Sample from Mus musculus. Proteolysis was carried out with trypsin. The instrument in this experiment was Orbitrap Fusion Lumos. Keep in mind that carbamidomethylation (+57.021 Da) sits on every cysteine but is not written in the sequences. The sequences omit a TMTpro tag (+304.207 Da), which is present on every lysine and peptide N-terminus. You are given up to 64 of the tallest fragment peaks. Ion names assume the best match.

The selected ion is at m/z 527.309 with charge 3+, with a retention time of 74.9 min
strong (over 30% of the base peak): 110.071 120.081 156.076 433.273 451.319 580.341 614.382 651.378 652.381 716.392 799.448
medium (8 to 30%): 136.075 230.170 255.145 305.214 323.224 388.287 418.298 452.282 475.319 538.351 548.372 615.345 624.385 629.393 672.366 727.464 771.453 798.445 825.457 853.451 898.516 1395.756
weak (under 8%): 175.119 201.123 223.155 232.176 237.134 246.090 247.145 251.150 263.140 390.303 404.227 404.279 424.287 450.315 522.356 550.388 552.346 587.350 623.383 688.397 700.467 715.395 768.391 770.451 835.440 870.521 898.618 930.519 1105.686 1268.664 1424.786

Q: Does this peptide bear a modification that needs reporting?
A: No, there is none to report.

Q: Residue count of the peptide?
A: Number of residues: 7.

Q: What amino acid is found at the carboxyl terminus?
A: The residue is lysine (K).

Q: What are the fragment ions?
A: y1 +K = 451.319; y2 +Y = 614.382; y3 +L = 727.464; b1 +F = 452.282; b2 +Y = 615.345; b3 +T = 716.392; b4 +H = 853.451; b4-H2O = 835.440; a1 = 424.287; a2 = 587.350; a3 = 688.397; a4 = 825.457; Imm-H = 110.071; Imm-F = 120.081; Imm-Y = 136.075; whole tag = 305.214

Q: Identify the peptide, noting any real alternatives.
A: FYTHLYK [99%]